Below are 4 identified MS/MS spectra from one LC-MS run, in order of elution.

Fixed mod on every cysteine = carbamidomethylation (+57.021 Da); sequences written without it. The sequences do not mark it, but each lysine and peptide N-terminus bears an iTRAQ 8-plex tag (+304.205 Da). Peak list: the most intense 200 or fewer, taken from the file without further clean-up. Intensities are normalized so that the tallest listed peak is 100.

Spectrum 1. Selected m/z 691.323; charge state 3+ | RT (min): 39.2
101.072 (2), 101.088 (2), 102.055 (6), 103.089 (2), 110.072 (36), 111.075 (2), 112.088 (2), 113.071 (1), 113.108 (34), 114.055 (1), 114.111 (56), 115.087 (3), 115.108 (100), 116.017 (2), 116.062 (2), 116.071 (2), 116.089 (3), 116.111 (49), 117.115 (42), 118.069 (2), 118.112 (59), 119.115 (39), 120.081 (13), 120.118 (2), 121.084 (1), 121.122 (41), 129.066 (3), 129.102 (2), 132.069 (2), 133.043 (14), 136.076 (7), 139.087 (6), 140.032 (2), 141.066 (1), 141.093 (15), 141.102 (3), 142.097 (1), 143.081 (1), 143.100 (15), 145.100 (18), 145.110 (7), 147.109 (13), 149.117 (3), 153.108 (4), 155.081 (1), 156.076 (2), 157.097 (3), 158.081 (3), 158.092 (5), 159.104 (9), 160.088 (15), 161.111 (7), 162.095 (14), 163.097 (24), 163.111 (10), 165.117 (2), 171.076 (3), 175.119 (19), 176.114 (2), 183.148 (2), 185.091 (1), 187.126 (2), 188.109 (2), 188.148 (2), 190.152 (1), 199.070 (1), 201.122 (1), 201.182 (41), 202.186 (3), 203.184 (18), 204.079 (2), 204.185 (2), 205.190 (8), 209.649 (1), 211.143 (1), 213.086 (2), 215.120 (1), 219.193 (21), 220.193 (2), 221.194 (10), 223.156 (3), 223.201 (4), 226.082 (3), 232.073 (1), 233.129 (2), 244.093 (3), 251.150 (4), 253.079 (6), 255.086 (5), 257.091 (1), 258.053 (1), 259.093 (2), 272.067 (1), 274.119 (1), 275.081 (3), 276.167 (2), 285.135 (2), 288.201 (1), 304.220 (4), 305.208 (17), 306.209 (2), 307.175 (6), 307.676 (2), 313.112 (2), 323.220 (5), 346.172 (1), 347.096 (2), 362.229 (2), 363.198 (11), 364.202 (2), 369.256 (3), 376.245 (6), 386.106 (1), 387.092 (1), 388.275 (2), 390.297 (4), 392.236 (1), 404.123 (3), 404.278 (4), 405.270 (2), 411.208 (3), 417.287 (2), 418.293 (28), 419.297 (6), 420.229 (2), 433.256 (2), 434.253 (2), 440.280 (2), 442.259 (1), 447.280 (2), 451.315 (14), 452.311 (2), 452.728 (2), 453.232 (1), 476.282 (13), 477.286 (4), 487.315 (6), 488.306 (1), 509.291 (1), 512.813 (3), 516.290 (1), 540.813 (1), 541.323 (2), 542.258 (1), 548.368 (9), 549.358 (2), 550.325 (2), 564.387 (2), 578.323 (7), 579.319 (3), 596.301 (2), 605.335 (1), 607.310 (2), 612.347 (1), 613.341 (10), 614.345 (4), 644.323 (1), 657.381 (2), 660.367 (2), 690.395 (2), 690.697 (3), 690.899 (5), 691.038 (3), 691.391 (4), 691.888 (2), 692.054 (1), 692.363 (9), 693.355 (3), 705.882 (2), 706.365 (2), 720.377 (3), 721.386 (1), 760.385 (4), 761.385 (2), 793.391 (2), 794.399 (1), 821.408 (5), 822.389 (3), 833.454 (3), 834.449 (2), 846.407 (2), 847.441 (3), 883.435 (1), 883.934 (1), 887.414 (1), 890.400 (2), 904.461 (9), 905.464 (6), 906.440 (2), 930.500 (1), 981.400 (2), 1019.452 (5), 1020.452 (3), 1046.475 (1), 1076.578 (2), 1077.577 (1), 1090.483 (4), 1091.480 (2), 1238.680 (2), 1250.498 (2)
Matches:
  LCNECADGSFHLSTR at M+1 (confidence 95%)
Backbone bonds with an ion: 10 of 14; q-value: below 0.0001; Species: Homo sapiens
Annotated peaks: 175.119 (y1), 276.167 (y2), 363.198 (y3), 476.282 (y4), 613.341 (y5), 307.175 (y5²⁺), 847.441 (y7), 904.461 (y8), 418.293 (b1), 578.323 (b2), 821.408 (b4), 158.092 (y1-NH3), 346.172 (y3-NH3), 390.297 (a1), 244.093 (internal ADG), 404.123 (internal CNE), 102.055 (Imm-E), 110.072 (Imm-H), 112.088 (Imm-R-NH3), 133.043 (Imm-C(cam)), 113.108 (tag reporter), 114.111 (tag reporter), 115.108 (tag reporter), 116.111 (tag reporter), 117.115 (tag reporter), 118.112 (tag reporter), 119.115 (tag reporter), 120.118 (tag reporter), 121.122 (tag reporter), 111.075 (Imm-H iso1), 307.676 (y5²⁺ iso1), 364.202 (y3 iso1), 419.297 (b1 iso1), 477.286 (y4 iso1), 614.345 (y5 iso1), 905.464 (y8 iso1)

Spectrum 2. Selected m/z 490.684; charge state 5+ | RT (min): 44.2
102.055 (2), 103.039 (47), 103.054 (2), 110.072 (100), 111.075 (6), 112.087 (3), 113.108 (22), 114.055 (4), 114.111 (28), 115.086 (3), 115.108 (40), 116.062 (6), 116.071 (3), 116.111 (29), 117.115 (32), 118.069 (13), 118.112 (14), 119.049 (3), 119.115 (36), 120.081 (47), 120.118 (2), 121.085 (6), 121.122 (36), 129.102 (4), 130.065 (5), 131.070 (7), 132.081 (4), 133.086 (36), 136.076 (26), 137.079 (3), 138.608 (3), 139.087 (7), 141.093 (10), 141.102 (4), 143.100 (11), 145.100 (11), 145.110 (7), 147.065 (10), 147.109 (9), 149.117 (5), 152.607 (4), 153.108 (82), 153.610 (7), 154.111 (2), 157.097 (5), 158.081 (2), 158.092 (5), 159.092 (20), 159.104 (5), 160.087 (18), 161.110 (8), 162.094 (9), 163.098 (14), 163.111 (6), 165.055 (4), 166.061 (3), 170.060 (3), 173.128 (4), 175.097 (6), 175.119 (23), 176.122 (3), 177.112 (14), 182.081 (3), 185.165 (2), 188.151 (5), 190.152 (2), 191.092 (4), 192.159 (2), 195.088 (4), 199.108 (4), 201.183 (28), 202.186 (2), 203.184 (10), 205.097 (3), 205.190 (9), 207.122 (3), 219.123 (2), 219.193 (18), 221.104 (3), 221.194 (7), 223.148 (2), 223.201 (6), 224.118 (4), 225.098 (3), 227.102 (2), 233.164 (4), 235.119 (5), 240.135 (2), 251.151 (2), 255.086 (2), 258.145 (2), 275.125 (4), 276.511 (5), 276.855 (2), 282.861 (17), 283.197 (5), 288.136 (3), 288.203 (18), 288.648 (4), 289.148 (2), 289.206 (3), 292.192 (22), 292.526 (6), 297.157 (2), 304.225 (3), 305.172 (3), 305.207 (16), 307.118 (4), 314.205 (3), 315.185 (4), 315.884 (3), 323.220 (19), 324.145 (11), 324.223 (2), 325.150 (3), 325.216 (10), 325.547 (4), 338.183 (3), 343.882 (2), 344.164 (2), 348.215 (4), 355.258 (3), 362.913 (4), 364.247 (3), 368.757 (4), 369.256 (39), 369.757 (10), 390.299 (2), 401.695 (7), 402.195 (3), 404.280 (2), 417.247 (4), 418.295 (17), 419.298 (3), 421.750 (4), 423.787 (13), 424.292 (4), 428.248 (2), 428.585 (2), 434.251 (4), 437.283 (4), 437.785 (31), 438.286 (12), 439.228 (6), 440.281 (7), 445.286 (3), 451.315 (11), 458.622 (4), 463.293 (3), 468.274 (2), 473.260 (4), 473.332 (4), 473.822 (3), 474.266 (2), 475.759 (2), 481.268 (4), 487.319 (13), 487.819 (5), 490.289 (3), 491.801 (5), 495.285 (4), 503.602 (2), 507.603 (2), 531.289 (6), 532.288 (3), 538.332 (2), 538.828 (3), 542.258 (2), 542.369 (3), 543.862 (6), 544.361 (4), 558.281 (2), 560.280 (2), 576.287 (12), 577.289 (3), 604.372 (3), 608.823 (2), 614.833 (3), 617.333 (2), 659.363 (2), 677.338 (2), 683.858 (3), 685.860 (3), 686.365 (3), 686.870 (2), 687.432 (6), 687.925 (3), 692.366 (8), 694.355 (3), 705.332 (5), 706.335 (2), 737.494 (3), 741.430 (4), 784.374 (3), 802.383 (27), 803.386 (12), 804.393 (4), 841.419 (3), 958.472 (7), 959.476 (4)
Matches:
  KHVLFGTVGVPEHTYR at M+1 (confidence 99%)
Backbone bonds with an ion: 11 of 15; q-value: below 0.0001; Species: Homo sapiens
Annotated peaks: 175.119 (y1), 338.183 (y2), 439.228 (y3), 576.287 (y4), 288.648 (y4²⁺), 705.332 (y5), 802.383 (y6), 401.695 (y6²⁺), 958.472 (y8), 369.256 (b1²⁺), 437.785 (b2²⁺), 292.192 (b2³⁺), 487.319 (b3²⁺), 325.216 (b3³⁺), 543.862 (b4²⁺), 362.913 (b4³⁺), 158.092 (y1-NH3), 558.281 (y4-H2O), 344.164 (y5-H2O²⁺), 784.374 (y6-H2O), 687.432 (b7-H2O²⁺), 240.135 (internal GTV-H2O), 258.145 (internal GTV), 417.247 (internal VLFG), 102.055 (Imm-E), 110.072 (Imm-H), 112.087 (Imm-R-NH3), 136.076 (Imm-Y), 113.108 (tag reporter), 114.111 (tag reporter), 115.108 (tag reporter), 116.111 (tag reporter), 117.115 (tag reporter), 118.112 (tag reporter), 119.115 (tag reporter), 120.118 (tag reporter), 121.122 (tag reporter), 111.075 (Imm-H iso1), 137.079 (Imm-Y iso1), 176.122 (y1 iso1), 289.148 (y4²⁺ iso1), 292.526 (b2³⁺ iso1), 325.547 (b3³⁺ iso1), 369.757 (b1²⁺ iso1), 402.195 (y6²⁺ iso1), 438.286 (b2²⁺ iso1), 487.819 (b3²⁺ iso1), 544.361 (b4²⁺ iso1), 577.289 (y4 iso1), 706.335 (y5 iso1), 803.386 (y6 iso1), 804.393 (y6 iso2), 959.476 (y8 iso1)

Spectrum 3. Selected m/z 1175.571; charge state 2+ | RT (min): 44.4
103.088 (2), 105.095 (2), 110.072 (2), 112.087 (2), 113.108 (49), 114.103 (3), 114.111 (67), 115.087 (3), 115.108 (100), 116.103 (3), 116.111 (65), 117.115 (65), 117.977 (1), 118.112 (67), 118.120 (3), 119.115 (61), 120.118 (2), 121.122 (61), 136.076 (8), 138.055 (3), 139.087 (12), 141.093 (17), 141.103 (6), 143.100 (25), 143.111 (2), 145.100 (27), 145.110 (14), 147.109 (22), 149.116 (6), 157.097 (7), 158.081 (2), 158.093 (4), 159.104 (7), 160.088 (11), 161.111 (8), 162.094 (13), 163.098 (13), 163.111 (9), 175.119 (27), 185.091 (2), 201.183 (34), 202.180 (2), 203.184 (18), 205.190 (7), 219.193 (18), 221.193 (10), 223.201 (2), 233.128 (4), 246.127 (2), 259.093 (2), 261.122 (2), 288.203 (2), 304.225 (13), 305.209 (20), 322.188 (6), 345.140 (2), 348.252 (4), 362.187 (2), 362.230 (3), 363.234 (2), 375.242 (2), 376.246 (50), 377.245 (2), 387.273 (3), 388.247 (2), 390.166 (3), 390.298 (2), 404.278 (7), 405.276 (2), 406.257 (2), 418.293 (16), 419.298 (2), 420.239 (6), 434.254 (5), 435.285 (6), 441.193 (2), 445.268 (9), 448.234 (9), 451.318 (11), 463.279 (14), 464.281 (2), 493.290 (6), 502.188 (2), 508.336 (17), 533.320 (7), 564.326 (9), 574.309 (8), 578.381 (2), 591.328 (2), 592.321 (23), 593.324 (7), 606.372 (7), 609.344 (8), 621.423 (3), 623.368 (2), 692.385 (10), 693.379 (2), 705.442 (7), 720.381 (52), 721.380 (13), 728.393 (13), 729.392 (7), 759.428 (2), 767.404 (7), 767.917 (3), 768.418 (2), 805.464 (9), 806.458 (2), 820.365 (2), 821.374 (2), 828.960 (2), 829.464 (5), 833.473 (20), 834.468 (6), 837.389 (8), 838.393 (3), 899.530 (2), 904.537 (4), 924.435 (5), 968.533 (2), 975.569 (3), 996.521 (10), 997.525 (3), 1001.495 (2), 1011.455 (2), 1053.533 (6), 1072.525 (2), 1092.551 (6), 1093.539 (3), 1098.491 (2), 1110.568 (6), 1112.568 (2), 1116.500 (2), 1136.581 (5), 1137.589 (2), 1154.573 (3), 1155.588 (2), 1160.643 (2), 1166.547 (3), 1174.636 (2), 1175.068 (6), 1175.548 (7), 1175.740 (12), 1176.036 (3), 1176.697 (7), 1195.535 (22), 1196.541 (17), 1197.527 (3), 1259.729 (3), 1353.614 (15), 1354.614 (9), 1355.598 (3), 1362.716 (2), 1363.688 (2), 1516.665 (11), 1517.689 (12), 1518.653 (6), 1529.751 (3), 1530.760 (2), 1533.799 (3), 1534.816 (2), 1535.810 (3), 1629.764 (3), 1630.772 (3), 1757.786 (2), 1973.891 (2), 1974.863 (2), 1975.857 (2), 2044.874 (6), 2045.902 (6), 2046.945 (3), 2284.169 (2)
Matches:
  ASEQIYGTPSSSPYECLR at M+1 (confidence 99%)
Backbone bonds with an ion: 15 of 17; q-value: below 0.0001; Species: Homo sapiens
Annotated peaks: 175.119 (y1), 288.203 (y2), 448.234 (y3), 837.389 (y6), 924.435 (y7), 1011.455 (y8), 1098.491 (y9), 1195.535 (y10), 1353.614 (y12), 1516.665 (y13), 1629.764 (y14), 1757.786 (y15), 1973.891 (y17), 376.246 (b1), 463.279 (b2), 592.321 (b3), 720.381 (b4), 833.473 (b5), 996.521 (b6), 1053.533 (b7), 1154.573 (b8), 158.093 (y1-NH3), 820.365 (y6-NH3), 445.268 (b2-H2O), 574.309 (b3-H2O), 1136.581 (b8-H2O), 2044.874 (b16-NH3), 348.252 (a1), 435.285 (a2), 564.326 (a3), 692.385 (a4), 805.464 (a5), 968.533 (a6), 1166.547 (parent-NH3²⁺), 1175.068 (parent²⁺), 345.140 (internal SEQ), 390.166 (internal PYE), 112.087 (Imm-R-NH3), 136.076 (Imm-Y), 305.209 (intact tag), 113.108 (tag reporter), 114.103 (tag reporter), 114.111 (tag reporter), 115.108 (tag reporter), 116.103 (tag reporter), 116.111 (tag reporter), 117.115 (tag reporter), 118.112 (tag reporter), 118.120 (tag reporter), 119.115 (tag reporter), 120.118 (tag reporter), 121.122 (tag reporter), 464.281 (b2 iso1), 593.324 (b3 iso1), 721.380 (b4 iso1), 821.374 (y6-NH3 iso1), 838.393 (y6 iso1), 997.525 (b6 iso1), 1137.589 (b8-H2O iso1), 1196.541 (y10 iso1), 1354.614 (y12 iso1), 1630.772 (y14 iso1)

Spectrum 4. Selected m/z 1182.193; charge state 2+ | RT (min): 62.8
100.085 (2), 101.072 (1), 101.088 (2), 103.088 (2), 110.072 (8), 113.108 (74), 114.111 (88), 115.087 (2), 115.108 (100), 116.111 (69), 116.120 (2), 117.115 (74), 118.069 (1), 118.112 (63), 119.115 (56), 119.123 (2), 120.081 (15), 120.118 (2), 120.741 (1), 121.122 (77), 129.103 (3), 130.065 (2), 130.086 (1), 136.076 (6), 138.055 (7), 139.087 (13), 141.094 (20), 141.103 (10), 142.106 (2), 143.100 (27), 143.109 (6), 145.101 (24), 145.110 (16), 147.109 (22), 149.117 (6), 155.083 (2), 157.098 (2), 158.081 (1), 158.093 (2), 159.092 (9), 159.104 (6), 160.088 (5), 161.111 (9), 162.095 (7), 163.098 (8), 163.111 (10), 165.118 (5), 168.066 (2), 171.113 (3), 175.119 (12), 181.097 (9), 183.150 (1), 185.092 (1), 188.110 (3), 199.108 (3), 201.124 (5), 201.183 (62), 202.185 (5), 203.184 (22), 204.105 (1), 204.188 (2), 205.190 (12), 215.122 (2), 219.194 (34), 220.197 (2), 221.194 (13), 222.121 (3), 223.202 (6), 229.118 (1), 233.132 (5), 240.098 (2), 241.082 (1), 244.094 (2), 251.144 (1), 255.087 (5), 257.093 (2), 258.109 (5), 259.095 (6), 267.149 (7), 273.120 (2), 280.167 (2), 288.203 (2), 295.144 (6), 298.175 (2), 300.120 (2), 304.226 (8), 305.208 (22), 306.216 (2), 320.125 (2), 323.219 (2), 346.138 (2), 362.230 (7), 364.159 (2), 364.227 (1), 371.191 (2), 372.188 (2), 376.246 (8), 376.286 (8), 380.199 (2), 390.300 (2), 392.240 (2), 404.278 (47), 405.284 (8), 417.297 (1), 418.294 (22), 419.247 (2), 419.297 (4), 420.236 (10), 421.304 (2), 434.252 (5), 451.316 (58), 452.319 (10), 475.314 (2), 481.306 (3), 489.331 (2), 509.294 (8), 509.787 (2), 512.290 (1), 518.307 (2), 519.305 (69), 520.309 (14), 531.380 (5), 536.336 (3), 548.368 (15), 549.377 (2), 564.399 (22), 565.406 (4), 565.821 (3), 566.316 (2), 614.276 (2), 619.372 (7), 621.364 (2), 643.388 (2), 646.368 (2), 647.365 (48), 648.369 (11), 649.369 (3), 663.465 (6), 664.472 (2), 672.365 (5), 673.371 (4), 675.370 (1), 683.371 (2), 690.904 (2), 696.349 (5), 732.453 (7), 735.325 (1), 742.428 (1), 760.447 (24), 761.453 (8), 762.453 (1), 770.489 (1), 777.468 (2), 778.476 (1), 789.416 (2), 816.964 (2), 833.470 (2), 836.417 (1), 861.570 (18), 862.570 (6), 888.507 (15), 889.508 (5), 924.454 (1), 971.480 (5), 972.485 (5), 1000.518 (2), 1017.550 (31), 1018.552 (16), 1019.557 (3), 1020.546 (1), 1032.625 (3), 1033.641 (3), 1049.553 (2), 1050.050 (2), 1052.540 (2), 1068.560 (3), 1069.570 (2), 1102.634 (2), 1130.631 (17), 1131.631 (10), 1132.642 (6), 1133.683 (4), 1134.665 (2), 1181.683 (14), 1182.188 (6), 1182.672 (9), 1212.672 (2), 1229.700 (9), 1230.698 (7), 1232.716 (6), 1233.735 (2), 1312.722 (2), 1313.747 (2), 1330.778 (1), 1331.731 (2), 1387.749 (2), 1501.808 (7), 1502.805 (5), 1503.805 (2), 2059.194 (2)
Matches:
  VDQIQEIVTGNPTVIK at M+1 (confidence 99%)
Backbone bonds with an ion: 14 of 15; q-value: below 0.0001; Species: Homo sapiens
Annotated peaks: 451.316 (y1), 564.399 (y2), 663.465 (y3), 861.570 (y5), 1032.625 (y7), 1133.683 (y8), 404.278 (b1), 519.305 (b2), 647.365 (b3), 760.447 (b4), 888.507 (b5), 1017.550 (b6), 1130.631 (b7), 1229.700 (b8), 1387.749 (b10), 1501.808 (b11), 742.428 (b4-H2O), 1000.518 (b6-NH3), 1212.672 (b8-NH3), 1312.722 (b9-H2O), 376.286 (a1), 619.372 (a3), 732.453 (a4), 1102.634 (a7), 1181.683 (parent²⁺), 273.120 (internal TGN), 298.175 (internal PTV), 371.191 (internal IQE), 372.188 (internal VTGN), 101.072 (Imm-Q), 113.108 (tag reporter), 114.111 (tag reporter), 115.108 (tag reporter), 116.111 (tag reporter), 116.120 (tag reporter), 117.115 (tag reporter), 118.112 (tag reporter), 119.115 (tag reporter), 120.118 (tag reporter), 121.122 (tag reporter), 405.284 (b1 iso1), 452.319 (y1 iso1), 520.309 (b2 iso1), 565.406 (y2 iso1), 648.369 (b3 iso1), 649.369 (b3 iso2), 664.472 (y3 iso1), 761.453 (b4 iso1), 762.453 (b4 iso2), 862.570 (y5 iso1), 889.508 (b5 iso1), 1018.552 (b6 iso1), 1019.557 (b6 iso2), 1131.631 (b7 iso1), 1132.642 (b7 iso2), 1182.188 (parent²⁺ iso1), 1230.698 (b8 iso1), 1502.805 (b11 iso1), 1503.805 (b11 iso2)

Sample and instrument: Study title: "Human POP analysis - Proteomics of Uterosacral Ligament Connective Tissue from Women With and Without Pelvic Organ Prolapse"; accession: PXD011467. Biological source: Homo sapiens. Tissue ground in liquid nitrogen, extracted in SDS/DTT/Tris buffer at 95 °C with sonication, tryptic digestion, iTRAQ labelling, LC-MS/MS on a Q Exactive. Digestion was done with trypsin. Which instrument? Q Exactive.